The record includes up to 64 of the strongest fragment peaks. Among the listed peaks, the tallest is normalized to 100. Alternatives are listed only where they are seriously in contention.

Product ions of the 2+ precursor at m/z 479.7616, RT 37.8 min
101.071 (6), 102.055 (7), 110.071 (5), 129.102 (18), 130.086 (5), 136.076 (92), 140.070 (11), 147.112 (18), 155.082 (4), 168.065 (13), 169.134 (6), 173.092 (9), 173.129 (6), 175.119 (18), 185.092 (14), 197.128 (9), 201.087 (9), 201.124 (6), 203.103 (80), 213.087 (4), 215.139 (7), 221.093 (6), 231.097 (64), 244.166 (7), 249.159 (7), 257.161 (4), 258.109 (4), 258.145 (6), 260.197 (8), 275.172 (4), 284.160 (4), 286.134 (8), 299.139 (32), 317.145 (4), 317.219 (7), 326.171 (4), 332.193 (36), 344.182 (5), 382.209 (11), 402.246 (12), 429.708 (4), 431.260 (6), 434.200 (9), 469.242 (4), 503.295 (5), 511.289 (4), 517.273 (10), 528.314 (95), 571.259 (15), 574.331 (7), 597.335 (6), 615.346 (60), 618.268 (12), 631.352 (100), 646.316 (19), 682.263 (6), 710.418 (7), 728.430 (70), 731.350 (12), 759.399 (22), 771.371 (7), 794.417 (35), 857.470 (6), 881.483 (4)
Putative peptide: TELSPVGQK
Match confidence: very strong, 99%
Modifications: none; Chemical formula: C41H71N11O15; Calculated mass: 957.5131 Da; Mass error: -4.7 ppm; Intensity explained: 52%; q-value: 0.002; Protein match: Cytosol aminopeptidase (g.23098, A0A1B6G7K8); Residues: 44-52
Annotation:
101.071 6 imm. Q
102.055 7 imm. E
110.071 5 unknown
129.102 18 y(1)-H2O+
130.086 5 y(1)-NH3+
136.076 92 unknown
140.070 11 unknown
147.112 18 y(1)+
155.082 4 unknown
168.065 13 unknown
169.134 6 internal-PV-CO
173.092 9 unknown
173.129 6 internal-LS-CO
175.119 18 unknown
185.092 14 internal-SP
197.128 9 internal-PV
201.087 9 unknown
201.124 6 internal-LS
203.103 80 a(2)+
213.087 4 b(2)-H2O+
215.139 7 unknown
221.093 6 unknown
231.097 64 b(2)+
244.166 7 unknown
249.159 7 unknown
257.161 4 y(2)-H2O+
258.109 4 unknown
258.145 6 y(2)-NH3+
260.197 8 unknown
275.172 4 y(2)+
284.160 4 internal-SPV
286.134 8 unknown
299.139 32 unknown
317.145 4 unknown
317.219 7 unknown
326.171 4 b(3)-H2O+
332.193 36 y(3)+
344.182 5 b(3)+
382.209 11 internal-PVGQ
402.246 12 unknown
429.708 4 unknown
431.260 6 y(4)+
434.200 9 unknown
469.242 4 unknown
503.295 5 unknown
511.289 4 y(5)-NH3+
517.273 10 unknown
528.314 95 y(5)+
571.259 15 unknown
574.331 7 unknown
597.335 6 y(6)-H2O+
615.346 60 y(6)+
618.268 12 unknown
631.352 100 unknown
646.316 19 unknown
682.263 6 unknown
710.418 7 y(7)-H2O+
728.430 70 y(7)+
731.350 12 unknown
759.399 22 unknown
771.371 7 unknown
794.417 35 unknown
857.470 6 y(8)+
881.483 4 unknown

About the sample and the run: Conditions of this sample: organism: Cuerna striata; material: spermatostyles (pooled from several males); extract: SDS-PAGE gel slice, in-gel tryptic digest; fraction: gel slice 3. Proteolysis was carried out with trypsin. Source instrument: Orbitrap Fusion Lumos.